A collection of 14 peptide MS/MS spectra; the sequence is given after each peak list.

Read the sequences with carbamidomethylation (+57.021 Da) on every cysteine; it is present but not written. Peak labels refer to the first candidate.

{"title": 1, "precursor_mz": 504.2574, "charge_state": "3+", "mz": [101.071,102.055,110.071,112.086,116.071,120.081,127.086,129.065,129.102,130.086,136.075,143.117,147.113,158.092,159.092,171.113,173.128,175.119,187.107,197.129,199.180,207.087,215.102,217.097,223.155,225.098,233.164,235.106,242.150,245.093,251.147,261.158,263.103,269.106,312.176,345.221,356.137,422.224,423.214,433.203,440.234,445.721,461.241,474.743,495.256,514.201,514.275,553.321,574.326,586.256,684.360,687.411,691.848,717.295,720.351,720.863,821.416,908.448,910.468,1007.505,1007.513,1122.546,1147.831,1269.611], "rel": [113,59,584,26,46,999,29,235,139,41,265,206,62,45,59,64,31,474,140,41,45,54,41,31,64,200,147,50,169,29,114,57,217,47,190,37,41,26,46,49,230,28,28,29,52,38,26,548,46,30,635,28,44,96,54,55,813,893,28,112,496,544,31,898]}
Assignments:
mz,ion
175.119,y1 +R
312.176,y2 +H
440.234,y3 +Q
553.321,y4 +L
684.360,y5 +M
821.416,y6 +H
908.448,y7 +S
1007.513,y8 +V
1122.546,y9 +D
1269.611,y10 +F
691.848,y11(2+) +I
129.065,b2 +AG
242.150,b3 +I
158.092,y1-17
422.224,y3-18
423.214,y3-17
445.721,y7-18(2+)
495.256,y8-18(2+)
101.071,a2
143.117,int. GI-28
171.113,int. GI
187.107,int. VS
207.087,int. SH-18
215.102,int. DV
225.098,int. SH
233.164,int. IF-28
235.106,int. FD-28
261.158,int. IF
263.103,int. FD
269.106,int. HM
356.137,int. SHM
110.071,Imm-H
112.086,Imm-R-17
120.081,Imm-F
Peptide matches:
* AGIFDVSHMLQHR (secure)
Mods: none; Calculated monoisotopic mass: 1509.7511 Da; Mass error: -0.5 ppm; Intensity explained: 84%; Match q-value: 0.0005

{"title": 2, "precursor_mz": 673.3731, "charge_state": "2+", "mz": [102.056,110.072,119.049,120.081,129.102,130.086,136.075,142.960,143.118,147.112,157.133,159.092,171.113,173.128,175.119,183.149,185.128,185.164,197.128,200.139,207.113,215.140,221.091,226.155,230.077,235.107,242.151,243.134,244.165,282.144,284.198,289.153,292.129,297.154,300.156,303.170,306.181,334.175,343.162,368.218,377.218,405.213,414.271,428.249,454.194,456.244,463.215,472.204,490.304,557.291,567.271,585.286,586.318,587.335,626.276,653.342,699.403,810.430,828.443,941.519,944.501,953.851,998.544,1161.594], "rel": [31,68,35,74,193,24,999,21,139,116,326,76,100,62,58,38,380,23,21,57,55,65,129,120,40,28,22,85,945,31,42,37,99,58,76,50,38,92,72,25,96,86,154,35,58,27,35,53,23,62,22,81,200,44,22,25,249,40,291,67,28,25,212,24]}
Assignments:
mz,ion
147.112,y1 +K
244.165,y2 +P
414.271,y4 +GI
586.318,y6 +GD
699.403,y7 +I
828.443,y8 +E
941.519,y9 +I
998.544,y10 +G
185.128,b2 +IA
405.213,b4 +YG
129.102,y1-18
130.086,y1-17
226.155,y2-18
810.430,y8-18
157.133,a2
377.218,a4
143.118,int. GI-28
171.113,int. GI
207.113,int. AY-28
215.140,int. IE-28
221.091,int. YG
230.077,int. GDG
235.107,int. AY
243.134,int. IE
282.144,int. GIE-18
292.129,int. AYG
300.156,int. GIE
334.175,int. YGI
343.162,int. IGDG
463.215,int. YGIE
102.056,Imm-E
136.075,Imm-Y
Peptide matches:
* IAYGIEIGDGIPK (secure)
Mods: none; Calculated monoisotopic mass: 1344.7289 Da; Mass error: +2.0 ppm; Intensity explained: 81%; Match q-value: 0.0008

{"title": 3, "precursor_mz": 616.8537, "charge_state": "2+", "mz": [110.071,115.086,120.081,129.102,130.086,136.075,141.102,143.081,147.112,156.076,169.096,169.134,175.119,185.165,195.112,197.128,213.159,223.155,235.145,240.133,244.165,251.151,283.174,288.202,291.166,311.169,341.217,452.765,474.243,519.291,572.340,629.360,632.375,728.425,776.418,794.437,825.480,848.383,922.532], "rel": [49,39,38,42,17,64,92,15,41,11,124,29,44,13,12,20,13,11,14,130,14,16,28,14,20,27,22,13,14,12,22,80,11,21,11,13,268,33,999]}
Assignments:
mz,ion
147.112,y1 +K
291.166,y3 +GS
572.340,y6 +PAL
629.360,y7 +G
728.425,y8 +V
825.480,y9 +P
922.532,y10 +P
143.081,b2 +AA
240.133,b3 +P
311.169,b4 +A
129.102,y1-18
130.086,y1-17
452.765,y10-18(2+)
115.086,a2
283.174,a4
141.102,int. AP-28
169.096,int. AP
169.134,int. PV-28
195.112,int. PP
197.128,int. PV
519.291,int. PAPPVG
Peptide matches:
* AAPAPPVGPALGSK (secure)
Mods: none; Calculated monoisotopic mass: 1231.6925 Da; Mass error: +0.3 ppm; Intensity explained: 83%; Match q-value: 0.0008

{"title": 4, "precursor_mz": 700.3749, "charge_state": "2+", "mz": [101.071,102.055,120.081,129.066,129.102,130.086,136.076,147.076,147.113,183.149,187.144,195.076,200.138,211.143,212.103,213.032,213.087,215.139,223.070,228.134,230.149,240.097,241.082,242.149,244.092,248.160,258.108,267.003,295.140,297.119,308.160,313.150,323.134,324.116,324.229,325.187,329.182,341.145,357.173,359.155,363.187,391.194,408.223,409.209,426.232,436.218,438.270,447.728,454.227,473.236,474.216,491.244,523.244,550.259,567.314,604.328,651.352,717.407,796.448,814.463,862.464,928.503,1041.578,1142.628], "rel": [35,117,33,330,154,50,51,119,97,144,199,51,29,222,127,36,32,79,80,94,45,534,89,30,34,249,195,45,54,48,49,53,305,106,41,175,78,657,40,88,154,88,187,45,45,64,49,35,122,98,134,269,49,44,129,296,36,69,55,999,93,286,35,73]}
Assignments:
mz,ion
147.113,y1 +K
248.160,y2 +T
363.187,y3 +D
491.244,y4 +Q
604.328,y5 +I
717.407,y6 +I
814.463,y7 +P
928.503,y8 +N
1041.578,y9 +L
1142.628,y10 +T
258.108,b2 +EQ
359.155,b3 +T
129.102,y1-18
130.086,y1-17
230.149,y2-18
473.236,y4-18
474.216,y4-17
796.448,y7-18
240.097,b2-18
241.082,b2-17
341.145,b3-18
454.227,b4-18
102.055,a1
183.149,int. PI-28
187.144,int. TL-28
200.138,int. LN-28
211.143,int. PI
212.103,int. NP
215.139,int. TL
228.134,int. LN
242.149,int. IQ
244.092,int. QD
324.229,int. PII
325.187,int. LNP
329.182,int. TLN
357.173,int. IQD
426.232,int. TLNP
438.270,int. LNPI
567.314,int. PIIQD
101.071,Imm-Q
Peptide matches:
* EQTLNPIIQDTK (secure)
Mods: none; Calculated monoisotopic mass: 1398.7355 Da; Mass error: -0.2 ppm; Intensity explained: 76%; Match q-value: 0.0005

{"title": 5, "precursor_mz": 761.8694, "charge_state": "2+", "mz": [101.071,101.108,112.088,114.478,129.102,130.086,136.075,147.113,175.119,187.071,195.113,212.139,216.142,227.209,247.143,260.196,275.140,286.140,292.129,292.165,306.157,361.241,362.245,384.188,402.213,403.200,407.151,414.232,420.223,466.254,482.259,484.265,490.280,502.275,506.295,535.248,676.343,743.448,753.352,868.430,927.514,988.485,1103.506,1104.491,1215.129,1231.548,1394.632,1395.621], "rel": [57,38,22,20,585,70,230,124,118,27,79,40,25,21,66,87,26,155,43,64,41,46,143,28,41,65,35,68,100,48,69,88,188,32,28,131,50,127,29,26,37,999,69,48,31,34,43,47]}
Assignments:
mz,ion
175.119,y1 +R
306.157,y2 +M
490.280,y4 +AI
676.343,y6 +AD
988.485,y9 +PSQ
1103.506,y10 +D
1394.632,y12 +YQ
292.165,b2 +KY
420.223,b3 +Q
535.248,b4 +D
1104.491,b10
275.140,b2-17
402.213,b3-18
403.200,b3-17
101.108,a1
753.352,precursor-17(2+)
187.071,int. AD
292.129,int. YQ
384.188,int. PSQA
101.071,Imm-Q
136.075,Imm-Y
Peptide matches:
* KYQDPSQADAIMR (secure)
Mods: none; Calculated monoisotopic mass: 1521.7246 Da; Mass error: -0.2 ppm; Intensity explained: 53%; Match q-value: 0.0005

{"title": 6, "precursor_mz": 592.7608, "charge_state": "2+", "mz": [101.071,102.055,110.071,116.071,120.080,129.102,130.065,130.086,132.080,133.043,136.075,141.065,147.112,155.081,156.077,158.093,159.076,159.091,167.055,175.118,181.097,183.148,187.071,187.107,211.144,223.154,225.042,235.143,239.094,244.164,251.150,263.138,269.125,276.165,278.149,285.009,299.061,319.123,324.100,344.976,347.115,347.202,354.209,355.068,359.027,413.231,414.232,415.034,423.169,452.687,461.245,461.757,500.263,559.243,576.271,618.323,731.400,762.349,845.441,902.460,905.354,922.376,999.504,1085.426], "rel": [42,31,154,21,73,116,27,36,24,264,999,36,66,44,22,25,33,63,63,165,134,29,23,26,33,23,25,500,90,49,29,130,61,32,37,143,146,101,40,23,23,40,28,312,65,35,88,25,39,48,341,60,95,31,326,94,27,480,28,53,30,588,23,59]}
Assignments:
mz,ion
175.118,y1 +R
276.165,y2 +T
347.202,y3 +A
461.245,y4 +N
576.271,y5 +D
762.349,y6 +W
922.376,y7 +C
263.138,b2 +VY
423.169,b3 +C
158.093,y1-17
559.243,y5-17
905.354,y7-17
452.687,y7-18(2+)
235.143,a2
319.123,int. CW-28
324.100,int. YC
347.115,int. CW
133.043,Imm-C(cam)
136.075,Imm-Y
159.091,Imm-W
Peptide matches:
* VYCWDNATR (secure)
Mods: only the fixed ones; Calculated monoisotopic mass: 1183.5080 Da; Mass error: -0.8 ppm; Intensity explained: 62%; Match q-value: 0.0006

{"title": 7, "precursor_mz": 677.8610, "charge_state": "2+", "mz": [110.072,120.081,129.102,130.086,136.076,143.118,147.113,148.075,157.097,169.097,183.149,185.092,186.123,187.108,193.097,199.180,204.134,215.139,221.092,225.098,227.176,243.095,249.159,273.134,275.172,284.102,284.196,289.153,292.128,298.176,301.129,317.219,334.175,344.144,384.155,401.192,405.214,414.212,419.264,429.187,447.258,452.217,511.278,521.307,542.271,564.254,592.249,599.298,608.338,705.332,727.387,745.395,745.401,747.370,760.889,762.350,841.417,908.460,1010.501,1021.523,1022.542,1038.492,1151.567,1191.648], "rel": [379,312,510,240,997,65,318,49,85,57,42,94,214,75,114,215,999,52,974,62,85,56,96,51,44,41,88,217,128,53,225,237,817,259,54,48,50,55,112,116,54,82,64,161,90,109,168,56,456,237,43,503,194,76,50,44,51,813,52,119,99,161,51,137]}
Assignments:
mz,ion
147.113,y1 +K
204.134,y2 +G
317.219,y3 +I
521.307,y5 +GF
608.338,y6 +S
745.401,y7 +H
908.460,y8 +Y
511.278,y9(2+) +I
1191.648,y11 +GL
221.092,b2 +YG
334.175,b3 +L
447.258,b4 +I
1038.492,b9
129.102,y1-18
130.086,y1-17
186.123,y2-18
187.108,y2-17
727.387,y7-18
193.097,a2
419.264,a4
1010.501,a9
199.180,int. LI-28
225.098,int. HS
227.176,int. LI
273.134,int. YH-28
284.196,int. GLI
292.128,int. SGF
301.129,int. YH
405.214,int. SGFI
414.212,int. IYH
429.187,int. HSGF
110.072,Imm-H
120.081,Imm-F
136.076,Imm-Y
Peptide matches:
* YGLIYHSGFIGK (secure)
Mods: none; Calculated monoisotopic mass: 1353.7081 Da; Mass error: -0.5 ppm; Intensity explained: 76%; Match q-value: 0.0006

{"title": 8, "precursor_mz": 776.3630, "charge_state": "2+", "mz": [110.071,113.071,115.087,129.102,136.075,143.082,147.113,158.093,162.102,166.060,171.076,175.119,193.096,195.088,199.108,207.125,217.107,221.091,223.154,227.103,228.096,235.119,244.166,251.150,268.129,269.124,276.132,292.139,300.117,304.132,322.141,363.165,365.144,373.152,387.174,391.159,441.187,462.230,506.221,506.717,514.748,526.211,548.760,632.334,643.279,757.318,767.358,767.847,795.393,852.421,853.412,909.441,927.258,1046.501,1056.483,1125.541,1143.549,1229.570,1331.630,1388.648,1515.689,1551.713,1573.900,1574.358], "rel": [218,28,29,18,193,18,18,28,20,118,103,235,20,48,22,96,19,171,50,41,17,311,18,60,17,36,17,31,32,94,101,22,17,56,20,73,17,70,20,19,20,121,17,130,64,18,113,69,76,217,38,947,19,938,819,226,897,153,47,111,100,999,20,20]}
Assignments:
mz,ion
175.119,y1 +R
462.230,y4 +GTE
632.334,y6 +GL
795.393,y7 +Y
852.421,y8 +G
909.441,y9 +G
1046.501,y10 +H
1143.549,y11 +P
1331.630,y13 +TS
1388.648,y14 +G
221.091,b2 +YG
322.141,b3 +T
506.221,b5 +SP
643.279,b6 +H
757.318,b8 +GG
158.093,y1-17
514.748,y10-18(2+)
1125.541,y11-18
304.132,b3-18
391.159,b4-18
193.096,a2
767.358,precursor-18(2+)
767.847,precursor-17(2+)
1551.713,precursor
195.088,int. HG
207.125,int. PH-28
235.119,int. PH
292.139,int. PHG
110.071,Imm-H
136.075,Imm-Y
Peptide matches:
* YGTSPHGGYGLGTER (secure)
Mods: none; Calculated monoisotopic mass: 1550.7114 Da; Mass error: +0.0 ppm; Intensity explained: 75%; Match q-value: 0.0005

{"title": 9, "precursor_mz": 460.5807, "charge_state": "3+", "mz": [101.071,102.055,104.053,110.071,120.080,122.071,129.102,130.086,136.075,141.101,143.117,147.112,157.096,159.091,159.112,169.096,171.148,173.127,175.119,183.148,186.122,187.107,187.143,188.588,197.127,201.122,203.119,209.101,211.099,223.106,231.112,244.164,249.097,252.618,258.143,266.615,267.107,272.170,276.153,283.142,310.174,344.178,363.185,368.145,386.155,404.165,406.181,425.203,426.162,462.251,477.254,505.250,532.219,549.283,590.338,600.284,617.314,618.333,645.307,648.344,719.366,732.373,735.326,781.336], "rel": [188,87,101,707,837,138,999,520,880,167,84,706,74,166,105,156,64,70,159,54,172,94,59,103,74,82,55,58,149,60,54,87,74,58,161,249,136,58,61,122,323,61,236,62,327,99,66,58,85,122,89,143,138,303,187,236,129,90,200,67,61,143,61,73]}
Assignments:
mz,ion
147.112,y1 +K
276.153,y2 +E
363.185,y3 +S
462.251,y4 +V
549.283,y5 +S
648.344,y6 +V
406.181,b5
505.250,b6 +V
618.333,b7 +I
732.373,b8 +N
617.314,b13(2+)
129.102,y1-18
130.086,y1-17
258.143,y2-18
477.254,a6
590.338,a7
102.055,Imm-E
110.071,Imm-H
Peptide matches:
* GGPHGVINVSVSEK (secure)
Mods: none; Calculated monoisotopic mass: 1378.7205 Da; Mass error: -0.1 ppm; Intensity explained: 42%; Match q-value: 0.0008

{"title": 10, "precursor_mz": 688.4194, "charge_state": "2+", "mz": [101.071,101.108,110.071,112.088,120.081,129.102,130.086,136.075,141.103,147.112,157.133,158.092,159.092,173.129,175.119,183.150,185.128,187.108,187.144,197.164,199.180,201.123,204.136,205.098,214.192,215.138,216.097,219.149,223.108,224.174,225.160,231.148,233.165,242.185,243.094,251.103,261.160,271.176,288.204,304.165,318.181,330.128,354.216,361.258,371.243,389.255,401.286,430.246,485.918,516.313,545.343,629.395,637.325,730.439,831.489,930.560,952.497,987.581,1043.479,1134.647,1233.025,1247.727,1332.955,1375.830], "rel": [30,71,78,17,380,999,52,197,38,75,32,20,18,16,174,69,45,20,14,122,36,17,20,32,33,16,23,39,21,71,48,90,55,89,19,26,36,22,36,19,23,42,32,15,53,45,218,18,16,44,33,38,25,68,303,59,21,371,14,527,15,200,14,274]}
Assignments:
mz,ion
175.119,y1 +R
288.204,y2 +L
401.286,y3 +I
516.313,y4 +D
629.395,y5 +L
730.439,y6 +T
831.489,y7 +T
930.560,y8 +V
987.581,y9 +G
1134.647,y10 +F
1247.727,y11 +L
242.185,b2 +KL
389.255,b3 +F
545.343,b5 +GV
158.092,y1-17
271.176,y2-17
224.174,b2-18
225.160,b2-17
371.243,b3-18
101.108,a1
214.192,a2
361.258,a3
1375.830,precursor
173.129,int. VT-28
187.144,int. TL-28
201.123,int. VT
205.098,int. FG
215.138,int. TL
233.165,int. LF-28
261.160,int. LF
304.165,int. FGV
318.181,int. LFG
112.088,Imm-R-17
120.081,Imm-F
Peptide matches:
* KLFGVTTLDILR (secure)
Mods: none; Calculated monoisotopic mass: 1374.8235 Da; Mass error: +0.6 ppm; Intensity explained: 60%; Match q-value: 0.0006

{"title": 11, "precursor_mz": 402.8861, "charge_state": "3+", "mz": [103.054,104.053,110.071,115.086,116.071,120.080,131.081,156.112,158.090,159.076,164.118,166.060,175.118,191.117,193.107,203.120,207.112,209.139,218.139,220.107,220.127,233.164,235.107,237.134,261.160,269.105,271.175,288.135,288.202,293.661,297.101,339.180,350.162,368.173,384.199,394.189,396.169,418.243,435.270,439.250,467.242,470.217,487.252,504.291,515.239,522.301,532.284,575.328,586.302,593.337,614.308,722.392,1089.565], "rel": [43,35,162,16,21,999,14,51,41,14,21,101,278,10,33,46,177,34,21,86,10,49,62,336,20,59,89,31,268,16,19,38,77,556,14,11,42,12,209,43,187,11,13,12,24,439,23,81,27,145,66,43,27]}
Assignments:
mz,ion
175.118,y1 +R
288.202,y2 +I
435.270,y3 +F
218.139,y3(2+)
522.301,y4 +S
593.337,y5 +A
237.134,b2 +VH
368.173,b3 +M
467.242,b4 +V
614.308,b5 +F
158.090,y1-17
271.175,y2-17
418.243,y3-17
504.291,y4-18
575.328,y5-18
722.392,y6-18
1089.565,y9-18
350.162,b3-18
209.139,a2
131.081,int. AS-28
159.076,int. AS
207.112,int. SF-28
233.164,int. FI-28
235.107,int. SF
261.160,int. FI
269.105,int. HM
515.239,int. HMVF
104.053,Imm-M
110.071,Imm-H
120.080,Imm-F
Peptide matches:
* VHMVFASFIR (secure)
Mods: none; Calculated monoisotopic mass: 1205.6379 Da; Mass error: -1.2 ppm; Intensity explained: 86%; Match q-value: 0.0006

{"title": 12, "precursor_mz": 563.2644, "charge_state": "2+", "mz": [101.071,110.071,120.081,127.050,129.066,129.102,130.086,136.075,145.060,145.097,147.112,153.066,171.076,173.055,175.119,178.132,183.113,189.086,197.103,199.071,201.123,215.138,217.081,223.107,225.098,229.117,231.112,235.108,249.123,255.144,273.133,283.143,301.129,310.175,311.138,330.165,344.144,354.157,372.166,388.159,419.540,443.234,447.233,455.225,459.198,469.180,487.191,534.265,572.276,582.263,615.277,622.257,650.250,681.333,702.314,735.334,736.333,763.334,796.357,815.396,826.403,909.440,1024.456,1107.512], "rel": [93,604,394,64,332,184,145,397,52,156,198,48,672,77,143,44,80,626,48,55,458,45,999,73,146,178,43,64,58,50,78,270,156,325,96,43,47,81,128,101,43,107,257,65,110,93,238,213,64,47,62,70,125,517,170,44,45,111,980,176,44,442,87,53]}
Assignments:
mz,ion
147.112,y1 +K
310.175,y2 +Y
447.233,y3 +H
534.265,y4 +S
681.333,y5 +F
796.357,y6 +D
330.165,b3 +TEV
129.102,y1-18
130.086,y1-17
344.144,int. EVD
354.157,int. FSH-18
372.166,int. FSH
388.159,int. SHY
487.191,int. DFSH
110.071,Imm-H
120.081,Imm-F
136.075,Imm-Y
Peptide matches:
* TEVDFSHYK (probable)
* TVEDFSHYK (outside chance)
Mods: none; Calculated monoisotopic mass: 1124.5138 Da; Mass error: +0.4 ppm; Intensity explained: 40%; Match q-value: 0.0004

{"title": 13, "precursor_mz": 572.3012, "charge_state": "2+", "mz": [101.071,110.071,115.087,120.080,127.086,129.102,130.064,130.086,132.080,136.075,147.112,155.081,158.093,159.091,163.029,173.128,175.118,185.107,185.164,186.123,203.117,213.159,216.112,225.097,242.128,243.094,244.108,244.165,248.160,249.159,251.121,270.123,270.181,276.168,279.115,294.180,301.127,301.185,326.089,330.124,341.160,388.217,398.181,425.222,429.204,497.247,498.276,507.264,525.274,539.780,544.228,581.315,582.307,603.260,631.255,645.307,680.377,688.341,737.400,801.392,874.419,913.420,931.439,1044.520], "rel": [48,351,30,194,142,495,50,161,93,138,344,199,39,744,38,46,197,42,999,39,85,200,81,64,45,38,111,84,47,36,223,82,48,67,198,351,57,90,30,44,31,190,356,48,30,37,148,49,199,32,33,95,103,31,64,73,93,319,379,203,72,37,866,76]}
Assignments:
mz,ion
147.112,y1 +K
244.165,y2 +P
301.185,y3 +G
388.217,y4 +S
525.274,y5 +H
688.341,y6 +Y
874.419,y7 +W
931.439,y8 +G
1044.520,y9 +I
213.159,b2 +VI
270.181,b3 +G
129.102,y1-18
130.086,y1-17
507.264,y5-18
429.204,y7-17(2+)
913.420,y8-18
185.164,a2
127.086,int. GP-28
155.081,int. GP
216.112,int. GW-28
225.097,int. HS
244.108,int. GW
301.127,int. YH
544.228,int. GWYH
110.071,Imm-H
136.075,Imm-Y
159.091,Imm-W
Peptide matches:
* VIGWYHSGPK (secure)
Mods: none; Calculated monoisotopic mass: 1142.5873 Da; Mass error: +0.5 ppm; Intensity explained: 62%; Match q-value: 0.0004

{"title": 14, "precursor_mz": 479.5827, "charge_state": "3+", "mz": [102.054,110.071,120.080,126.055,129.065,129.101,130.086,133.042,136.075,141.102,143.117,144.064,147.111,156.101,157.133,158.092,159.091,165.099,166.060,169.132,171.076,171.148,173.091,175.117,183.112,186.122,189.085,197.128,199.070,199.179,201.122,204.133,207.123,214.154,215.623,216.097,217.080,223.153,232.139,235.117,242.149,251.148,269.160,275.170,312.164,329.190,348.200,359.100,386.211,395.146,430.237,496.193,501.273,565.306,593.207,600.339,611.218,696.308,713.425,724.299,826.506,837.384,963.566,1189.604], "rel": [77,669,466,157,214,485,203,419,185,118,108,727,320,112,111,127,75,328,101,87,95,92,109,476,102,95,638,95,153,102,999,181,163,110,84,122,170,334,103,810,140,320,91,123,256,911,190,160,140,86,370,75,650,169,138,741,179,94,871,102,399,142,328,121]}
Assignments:
mz,ion
175.117,y1 +R
232.139,y2 +G
329.190,y3 +P
165.099,y3(2+)
430.237,y4 +T
215.623,y4(2+)
501.273,y5 +A
600.339,y6 +V
837.384,b7
158.092,y1-17
312.164,y3-17
1189.604,y11-17
102.054,a1
348.200,int. PHI
395.146,int. CPH
496.193,int. TCPH
110.071,Imm-H
133.042,Imm-C(cam)
Peptide matches:
* ETCPHIVVATPGR (probable)
* ETCPHVIVATPGR (outside chance)
Mods: only the fixed ones; Calculated monoisotopic mass: 1435.7242 Da; Mass error: +1.5 ppm; Intensity explained: 34%; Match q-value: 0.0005

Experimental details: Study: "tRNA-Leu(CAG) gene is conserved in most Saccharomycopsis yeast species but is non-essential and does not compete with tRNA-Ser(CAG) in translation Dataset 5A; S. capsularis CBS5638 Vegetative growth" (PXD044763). Sample species: Saccharomycopsis capsularis. Protein cleavage by trypsin. Tandem mass spectra were obtained on Q Exactive. These are deconvoluted peaks, so an ion of higher charge, the precursor included, can appear at its 1+ m/z.